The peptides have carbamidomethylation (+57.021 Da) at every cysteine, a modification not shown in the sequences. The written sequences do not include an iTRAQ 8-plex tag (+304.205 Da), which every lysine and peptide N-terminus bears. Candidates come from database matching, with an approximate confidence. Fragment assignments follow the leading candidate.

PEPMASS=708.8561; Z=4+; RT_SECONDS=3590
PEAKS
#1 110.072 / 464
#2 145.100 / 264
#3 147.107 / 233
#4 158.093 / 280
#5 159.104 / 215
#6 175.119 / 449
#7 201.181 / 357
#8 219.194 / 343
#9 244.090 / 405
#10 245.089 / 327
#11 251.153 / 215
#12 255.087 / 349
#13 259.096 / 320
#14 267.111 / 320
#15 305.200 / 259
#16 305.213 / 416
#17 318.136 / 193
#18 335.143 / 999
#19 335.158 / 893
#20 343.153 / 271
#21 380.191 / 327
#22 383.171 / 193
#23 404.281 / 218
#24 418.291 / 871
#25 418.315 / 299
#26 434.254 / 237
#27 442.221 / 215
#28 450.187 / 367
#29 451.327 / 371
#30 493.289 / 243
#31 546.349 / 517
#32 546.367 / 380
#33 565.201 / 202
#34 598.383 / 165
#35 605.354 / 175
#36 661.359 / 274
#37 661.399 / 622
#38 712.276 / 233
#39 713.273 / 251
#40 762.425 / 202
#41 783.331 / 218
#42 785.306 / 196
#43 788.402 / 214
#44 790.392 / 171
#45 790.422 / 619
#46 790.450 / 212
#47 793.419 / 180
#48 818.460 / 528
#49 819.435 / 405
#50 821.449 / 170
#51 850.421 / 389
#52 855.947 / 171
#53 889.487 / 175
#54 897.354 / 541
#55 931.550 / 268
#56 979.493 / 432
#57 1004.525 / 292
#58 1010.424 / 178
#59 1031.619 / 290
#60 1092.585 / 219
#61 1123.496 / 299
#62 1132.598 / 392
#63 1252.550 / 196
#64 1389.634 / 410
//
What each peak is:
y2	335.143
b1	418.291
b4	790.422
y7	897.354
b2	546.349
imm. H	110.072
y1	175.119
intact tag	305.213
y11	1389.634
b7	1132.598
int. IHE	380.191
b6	1004.525
y1-NH3	158.093
y5	712.276
y4	565.201
a4	762.425
y10	1252.550
y8	1010.424
b5	889.487
Putative peptide: IQDEVDQVVIHELINAFDDCR [near certain, 99%]
Formula: C115[13C]7H194N33[15N]O41S
Theoretical neutral mass: 2831.4067 Da
Error: -4.0 ppm
Intensity explained: 37%
Bonds covered: 14 of 20
Observed mass: 2831.395 Da
Residues the ladder does not order: D3-E4, V8-I10, E12-L13, N15-A16

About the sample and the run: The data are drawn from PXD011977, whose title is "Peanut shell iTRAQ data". organism=Arachis hypogaea. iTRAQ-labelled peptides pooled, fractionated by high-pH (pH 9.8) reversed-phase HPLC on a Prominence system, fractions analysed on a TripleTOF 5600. Recorded for this sample: run type: fraction series; material: shell; extract: high-pH reversed-phase peptide fraction; itraq channels: mixed treatment conditions. enzyme=trypsin. Spectrometer: TripleTOF 5600.